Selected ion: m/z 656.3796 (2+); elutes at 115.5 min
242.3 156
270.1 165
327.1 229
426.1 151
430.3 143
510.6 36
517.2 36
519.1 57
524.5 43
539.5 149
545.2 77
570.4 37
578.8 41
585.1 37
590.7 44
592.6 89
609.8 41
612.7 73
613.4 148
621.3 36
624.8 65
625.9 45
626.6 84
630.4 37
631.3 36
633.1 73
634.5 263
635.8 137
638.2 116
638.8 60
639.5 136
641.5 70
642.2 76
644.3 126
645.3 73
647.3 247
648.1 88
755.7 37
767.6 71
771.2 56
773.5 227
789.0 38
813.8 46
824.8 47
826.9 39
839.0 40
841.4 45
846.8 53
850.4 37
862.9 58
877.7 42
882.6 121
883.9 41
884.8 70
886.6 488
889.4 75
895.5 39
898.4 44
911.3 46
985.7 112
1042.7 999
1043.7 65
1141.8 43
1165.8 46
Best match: [Carbamidomethyl]-IVGVLDIDSPVK (confidence 90%)
Calculated monoisotopic mass: 1310.7446 Da | Explained intensity: 45% | Bond coverage: 8 of 11 | Protein: Protein YtsP (ytsP, O34553) | Protein positions: 128-139 | Precursor neutral mass: 1310.745 Da | Stretches of unproven order: D6-I7, S9-V11
Ion assignments: y4 = 430.3, y7 = 773.5, y8 = 886.6, y9 = 985.7, y10 = 1042.7, y11 = 1141.8, b5 = 539.5, b7 = 767.6, b8 = 882.6, b11 = 1165.8, y6-NH3 = 641.5, a2 = 242.3, precursor-H2O++ = 647.3, y10 isotope = 1043.7

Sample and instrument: Sample from Bacillus subtilis subsp. subtilis str. 168. It compares small protein enrichment on small-pore solid phase material, alternative proteases to trypsin (Lys-C, Arg-C, chymotrypsin) and a proteogenomic search database, and applies the protocol to cells grown under 14 conditions. The sample: strain: 168 trp+; material: cells; extract: Lys-C digest; method: LTQ Orbitrap Elite, CID. The proteins underwent trypsin digestion. Fragment ions were generated by CID. Fragment masses are of low resolution, good to about 0.5 m/z.